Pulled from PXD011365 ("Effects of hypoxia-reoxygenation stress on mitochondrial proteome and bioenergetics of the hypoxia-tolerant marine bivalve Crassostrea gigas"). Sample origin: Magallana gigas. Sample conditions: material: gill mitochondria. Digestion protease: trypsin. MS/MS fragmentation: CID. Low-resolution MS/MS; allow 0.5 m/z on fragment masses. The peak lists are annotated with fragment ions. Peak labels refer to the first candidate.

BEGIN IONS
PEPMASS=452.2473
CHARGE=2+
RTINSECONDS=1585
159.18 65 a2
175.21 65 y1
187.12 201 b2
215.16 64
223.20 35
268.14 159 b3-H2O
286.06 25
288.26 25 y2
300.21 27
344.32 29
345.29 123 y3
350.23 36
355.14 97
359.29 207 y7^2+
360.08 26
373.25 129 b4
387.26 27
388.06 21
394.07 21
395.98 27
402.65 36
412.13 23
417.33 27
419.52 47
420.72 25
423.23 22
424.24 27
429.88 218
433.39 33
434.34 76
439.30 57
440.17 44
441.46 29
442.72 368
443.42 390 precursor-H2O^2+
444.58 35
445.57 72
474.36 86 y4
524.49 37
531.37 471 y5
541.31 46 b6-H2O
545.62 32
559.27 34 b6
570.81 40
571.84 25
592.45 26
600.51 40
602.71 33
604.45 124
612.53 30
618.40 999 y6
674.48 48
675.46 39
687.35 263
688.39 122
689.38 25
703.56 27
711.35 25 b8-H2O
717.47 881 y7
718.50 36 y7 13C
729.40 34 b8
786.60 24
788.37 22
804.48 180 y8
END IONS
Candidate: VSVSGEGLR (very high, 99%)
Formula: C37H66N12O14
Precursor error: -2.3 ppm
Bond coverage: 8 of 8
Observed mass: 902.480 Da